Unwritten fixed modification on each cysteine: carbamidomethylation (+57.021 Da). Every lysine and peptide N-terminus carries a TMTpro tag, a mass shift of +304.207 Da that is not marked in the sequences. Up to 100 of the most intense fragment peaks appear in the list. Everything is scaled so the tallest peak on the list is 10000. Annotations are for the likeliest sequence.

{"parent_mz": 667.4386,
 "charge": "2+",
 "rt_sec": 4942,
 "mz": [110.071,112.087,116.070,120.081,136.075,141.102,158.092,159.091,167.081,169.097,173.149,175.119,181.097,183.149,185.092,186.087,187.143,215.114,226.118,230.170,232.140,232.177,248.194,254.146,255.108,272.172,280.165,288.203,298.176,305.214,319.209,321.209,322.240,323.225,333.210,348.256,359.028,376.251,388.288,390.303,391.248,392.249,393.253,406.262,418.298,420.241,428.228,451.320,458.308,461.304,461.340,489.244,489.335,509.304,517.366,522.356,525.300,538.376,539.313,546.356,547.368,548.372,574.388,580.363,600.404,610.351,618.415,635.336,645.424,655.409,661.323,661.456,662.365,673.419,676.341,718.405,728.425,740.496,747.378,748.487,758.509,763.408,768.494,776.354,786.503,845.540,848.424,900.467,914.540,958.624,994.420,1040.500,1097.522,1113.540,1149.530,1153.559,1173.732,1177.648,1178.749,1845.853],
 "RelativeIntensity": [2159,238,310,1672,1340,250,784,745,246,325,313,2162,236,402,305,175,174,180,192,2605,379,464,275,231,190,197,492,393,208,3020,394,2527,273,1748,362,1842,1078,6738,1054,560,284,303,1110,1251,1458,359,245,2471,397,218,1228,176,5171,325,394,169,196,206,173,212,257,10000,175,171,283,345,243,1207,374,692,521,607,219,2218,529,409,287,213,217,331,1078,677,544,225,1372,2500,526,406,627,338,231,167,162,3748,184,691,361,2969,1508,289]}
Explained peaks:
| m/z | ion |
|---|---|
| 451.320 | y1 |
| 548.372 | y2 |
| 661.456 | y3 |
| 748.487 | y4 |
| 845.540 | y5 |
| 958.624 | y6 |
| 376.251 | b1 |
| 489.335 | b2 |
| 673.419 | b4 |
| 786.503 | b5 |
| 655.409 | b4-H2O |
| 768.494 | b5-H2O |
| 348.256 | a1 |
| 461.340 | a2 |
| 645.424 | a4 |
| 758.509 | a5 |
| 280.165 | LPS-H2O internal |
| 298.176 | LPS internal |
| 305.214 | tag ion |
Top candidate: ALPSIPK
Chance of being right: 0.99
Molecular formula: C50[13C]14H110N10[15N]4O15; Calculated monoisotopic mass: 1332.8626 Da; Error: +0.0 ppm; Backbone bonds with an ion: 6 of 6; From protein: Focal adhesion kinase 1 (Ptk2, P34152); Location: 369-375; Protein's organism: Mus musculus; Observed mass: 1332.863 Da
Further peaks fit a co-eluting peptide: RDEFWDTAPAFEGR (3+), giving y1 175.119, y2 232.140, y6 676.341, y7 747.378, y8 848.424, y10 1149.530, b6 1153.559

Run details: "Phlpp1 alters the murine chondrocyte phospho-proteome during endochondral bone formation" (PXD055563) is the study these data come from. Species of origin: Mus musculus. The sample: material: chondrocytes; extract: total protein (unenriched); fraction: 06. Peptides were generated by digestion with trypsin. Instrument: Orbitrap Fusion Lumos.